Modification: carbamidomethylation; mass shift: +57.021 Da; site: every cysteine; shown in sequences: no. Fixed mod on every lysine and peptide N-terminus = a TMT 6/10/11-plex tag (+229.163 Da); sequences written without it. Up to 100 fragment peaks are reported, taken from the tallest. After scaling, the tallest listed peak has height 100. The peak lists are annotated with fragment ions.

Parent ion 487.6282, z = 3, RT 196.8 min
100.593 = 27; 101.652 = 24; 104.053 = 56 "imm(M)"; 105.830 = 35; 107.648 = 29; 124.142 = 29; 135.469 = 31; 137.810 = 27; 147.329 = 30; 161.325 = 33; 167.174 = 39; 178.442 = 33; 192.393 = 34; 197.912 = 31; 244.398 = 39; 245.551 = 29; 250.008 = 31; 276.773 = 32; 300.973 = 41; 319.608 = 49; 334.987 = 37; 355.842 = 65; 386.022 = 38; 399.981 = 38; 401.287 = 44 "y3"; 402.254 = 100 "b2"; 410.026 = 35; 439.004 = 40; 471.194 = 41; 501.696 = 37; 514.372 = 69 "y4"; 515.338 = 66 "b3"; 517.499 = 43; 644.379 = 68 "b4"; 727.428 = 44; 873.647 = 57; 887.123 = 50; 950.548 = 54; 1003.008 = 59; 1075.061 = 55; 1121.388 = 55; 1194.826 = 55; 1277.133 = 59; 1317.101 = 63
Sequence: TALETAMLLLR [98%]
Mods: only the fixed ones
Chemical formula: C62[13C]4H118N15[15N]O18S
Theoretical neutral mass: 1459.8635 Da
Precursor error: -0.5 ppm
Matched intensity: 21%
Bonds covered: 5 of 10
Measured neutral mass: 1459.863 Da

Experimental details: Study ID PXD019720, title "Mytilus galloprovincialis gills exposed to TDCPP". The material is from Mytilus galloprovincialis. Conditions of this sample: run type: fraction series; material: gills; mixed conditions: control, solvent control (acetone) and TDCPP 10 µg/L at 7 and 28 days; extract: high pH reversed-phase peptide fraction; fraction: fraction 8. Protease: trypsin. MS used: LTQ Orbitrap Elite.